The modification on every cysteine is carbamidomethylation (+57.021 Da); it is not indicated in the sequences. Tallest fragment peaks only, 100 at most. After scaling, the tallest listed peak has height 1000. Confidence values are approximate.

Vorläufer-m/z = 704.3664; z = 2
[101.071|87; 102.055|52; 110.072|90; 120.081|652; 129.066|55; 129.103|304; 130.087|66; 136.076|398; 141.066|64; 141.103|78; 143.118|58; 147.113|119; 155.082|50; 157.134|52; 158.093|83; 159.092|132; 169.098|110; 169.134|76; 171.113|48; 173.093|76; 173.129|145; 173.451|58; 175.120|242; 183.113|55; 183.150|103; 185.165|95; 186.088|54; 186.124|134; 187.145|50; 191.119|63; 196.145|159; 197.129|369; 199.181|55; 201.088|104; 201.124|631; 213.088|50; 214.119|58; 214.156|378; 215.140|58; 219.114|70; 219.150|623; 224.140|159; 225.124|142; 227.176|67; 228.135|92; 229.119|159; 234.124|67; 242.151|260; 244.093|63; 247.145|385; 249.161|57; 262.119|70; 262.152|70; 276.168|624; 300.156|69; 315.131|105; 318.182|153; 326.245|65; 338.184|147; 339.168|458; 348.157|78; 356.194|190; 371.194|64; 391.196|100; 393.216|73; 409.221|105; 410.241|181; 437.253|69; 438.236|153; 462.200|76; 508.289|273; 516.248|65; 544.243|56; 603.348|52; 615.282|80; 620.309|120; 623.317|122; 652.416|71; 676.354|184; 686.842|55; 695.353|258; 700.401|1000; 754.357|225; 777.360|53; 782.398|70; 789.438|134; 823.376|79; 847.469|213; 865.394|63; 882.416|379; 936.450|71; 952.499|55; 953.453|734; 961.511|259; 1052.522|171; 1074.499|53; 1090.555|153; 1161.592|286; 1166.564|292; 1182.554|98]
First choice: VFAENFPIVDTR
Estimated confidence: 99%
Mods: none
Formula: C65H98N16O19
Theoretical neutral mass: 1406.7194 Da
Precursor error: -0.8 ppm
Matched intensity: 32%
Measured neutral mass: 1406.718 Da
Order not fixed by the main ion series: V1-F2, I8-V9
Fragment assignments: 175.120 y1, 276.168 y2, 391.196 y3, 603.348 y5, 700.401 y6, 847.469 y7, 961.511 y8, 1090.555 y9, 1161.592 y10, 247.145 b2, 318.182 b3, 158.093 y1-NH3, 544.243 b5-NH3, 219.150 a2, 315.131 internal AEN, 348.157 internal FAE, 462.200 internal FAEN, 102.055 immonium E, 120.081 immonium F
Likely interfering peptide: QLNVAQMDVFSR [z=2] - 242.151 b2, 262.152 y2, 356.194 b3, 409.221 y3, 508.289 y4, 623.317 y5, 754.357 y6, 882.416 y7, 953.453 y8, 1052.522 y9, 1166.564 y10

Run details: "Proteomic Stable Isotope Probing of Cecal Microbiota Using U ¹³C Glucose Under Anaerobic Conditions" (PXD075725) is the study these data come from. Conditions of this sample: organism: mouse cecal microbiota; treatment: 100% U-13C glucose labelling; medium: deoxygenated M9 medium with 0.3 g/L sodium thioglycolate; setting: anaerobic incubation. Digestion protease: trypsin. Precursors were fragmented using HCD; instrument: Orbitrap Fusion Lumos.